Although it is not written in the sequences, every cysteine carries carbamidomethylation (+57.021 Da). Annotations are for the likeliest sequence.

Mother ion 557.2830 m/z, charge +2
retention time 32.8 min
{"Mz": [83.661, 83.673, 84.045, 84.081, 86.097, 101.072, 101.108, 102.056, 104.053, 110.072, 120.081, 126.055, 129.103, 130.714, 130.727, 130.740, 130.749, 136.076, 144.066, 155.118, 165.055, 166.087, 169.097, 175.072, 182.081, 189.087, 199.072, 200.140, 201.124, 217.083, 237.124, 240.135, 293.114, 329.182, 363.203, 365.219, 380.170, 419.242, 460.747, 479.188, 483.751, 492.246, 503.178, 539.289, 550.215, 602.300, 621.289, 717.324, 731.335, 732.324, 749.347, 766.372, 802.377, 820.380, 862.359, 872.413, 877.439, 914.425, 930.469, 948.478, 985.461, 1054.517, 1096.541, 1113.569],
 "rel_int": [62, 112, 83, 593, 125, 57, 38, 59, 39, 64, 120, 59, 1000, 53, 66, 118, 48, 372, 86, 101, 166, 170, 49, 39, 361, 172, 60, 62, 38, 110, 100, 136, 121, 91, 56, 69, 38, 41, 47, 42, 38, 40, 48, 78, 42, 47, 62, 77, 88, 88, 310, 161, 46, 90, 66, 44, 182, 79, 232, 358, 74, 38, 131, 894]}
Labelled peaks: 166.09 [y1] | 237.12 [y2] | 365.22 [y3] | 914.43 [y7] | 985.46 [y8] | 200.14 [b2] | 363.20 [b3] | 492.25 [b4] | 621.29 [b5] | 749.35 [b6] | 877.44 [b7] | 948.48 [b8] | 731.34 [b6-H2O] | 732.32 [b6-NH3] | 930.47 [b8-H2O] | 101.11 [a1] | 550.22 [int. YEEQ] | 84.05 [immonium E-H2O] | 84.08 [immonium K-NH3] | 101.07 [immonium Q] | 102.06 [immonium E] | 120.08 [immonium F] | 136.08 [immonium Y]
Suggested sequence: KAYEEQKAF - almost certain, 99%
Chemical formula: C51H76N12O16
Calculated monoisotopic mass: 1112.5502 Da
Share of listed intensity explained: 39%
Bonds covered: 8 of 8
Protein match: Kinesin-like protein KIF18A (KIF18A, Q8NI77)
Residues: 392-400
Species: Homo sapiens
Measured neutral mass: 1112.551 Da

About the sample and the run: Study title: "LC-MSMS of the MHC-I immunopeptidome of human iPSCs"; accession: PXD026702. The sample comes from Homo sapiens. Which protease was used? None; the peptides were measured undigested. Spectrometer: Q Exactive HF.